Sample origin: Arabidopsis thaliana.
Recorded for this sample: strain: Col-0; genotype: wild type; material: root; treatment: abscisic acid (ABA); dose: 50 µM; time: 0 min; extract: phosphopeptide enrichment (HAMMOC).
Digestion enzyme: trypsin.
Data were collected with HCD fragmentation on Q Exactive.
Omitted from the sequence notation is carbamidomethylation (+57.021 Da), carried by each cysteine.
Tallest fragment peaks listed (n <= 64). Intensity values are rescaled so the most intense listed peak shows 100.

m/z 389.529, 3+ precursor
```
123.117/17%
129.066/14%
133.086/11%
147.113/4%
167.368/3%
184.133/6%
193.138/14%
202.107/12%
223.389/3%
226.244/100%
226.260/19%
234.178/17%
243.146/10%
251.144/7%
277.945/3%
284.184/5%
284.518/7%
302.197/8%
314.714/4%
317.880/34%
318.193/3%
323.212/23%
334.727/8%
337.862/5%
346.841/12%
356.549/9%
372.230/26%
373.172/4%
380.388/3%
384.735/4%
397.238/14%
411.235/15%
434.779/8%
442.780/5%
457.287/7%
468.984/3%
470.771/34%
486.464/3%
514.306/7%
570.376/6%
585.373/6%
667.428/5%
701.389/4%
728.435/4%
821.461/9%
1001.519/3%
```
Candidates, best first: {"GAFS(ph)GPLGRPK": "99%"}
PTMs: phosphorylation on S4
Elemental formula: C49H80N15O16P
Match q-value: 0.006
Neutral mass: 1165.565 Da
Stretches of unproven order: G1-A2, F3-G5, G8-P10
Fragment matches: 129.066 b2 | 147.113 y1 | 346.841 y9³⁺ | 397.238 y8-H3PO4²⁺ | 457.287 y4 | 470.771 y9-H3PO4²⁺ | 570.376 y5 | 667.428 y6